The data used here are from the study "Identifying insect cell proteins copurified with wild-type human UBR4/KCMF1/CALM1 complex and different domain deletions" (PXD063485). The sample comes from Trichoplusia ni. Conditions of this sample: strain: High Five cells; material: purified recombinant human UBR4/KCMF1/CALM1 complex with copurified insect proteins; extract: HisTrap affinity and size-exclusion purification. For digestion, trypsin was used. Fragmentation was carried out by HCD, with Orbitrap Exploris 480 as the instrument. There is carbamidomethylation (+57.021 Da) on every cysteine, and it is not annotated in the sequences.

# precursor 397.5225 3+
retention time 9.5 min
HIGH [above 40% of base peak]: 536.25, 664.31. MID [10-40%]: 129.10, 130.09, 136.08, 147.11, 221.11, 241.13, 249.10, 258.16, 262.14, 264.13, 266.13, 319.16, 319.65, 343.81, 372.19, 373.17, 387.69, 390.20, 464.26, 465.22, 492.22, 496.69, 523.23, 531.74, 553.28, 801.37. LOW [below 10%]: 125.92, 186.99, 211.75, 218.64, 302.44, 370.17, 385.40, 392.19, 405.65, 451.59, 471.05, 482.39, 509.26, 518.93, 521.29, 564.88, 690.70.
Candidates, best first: {"TRYDQHQDK": "almost certain, 99%"}
Modified residues: none | Calculated mass: 1189.5476 Da | Precursor mass error: -1.6 ppm | Cleavages seen: 6 of 8 | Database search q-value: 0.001 | Order not shown by the fragments: T1-R2, Y3-D4
Fragment ions: 129.10: y1-H2O, 130.09: y1-NH3, 136.08: imm. Y, 147.11: y1, 241.13: b2-NH3, 258.16: b2, 262.14: y2, 264.13: y4^2, 266.13: internal QH, 319.16: y5-H2O^2, 319.65: y5-NH3^2, 372.19: y3-H2O, 373.17: y3-NH3, 390.20: y3, 392.19: b6-H2O^2, 509.26: y4-H2O, 536.25: b4, 664.31: b5, 801.37: b6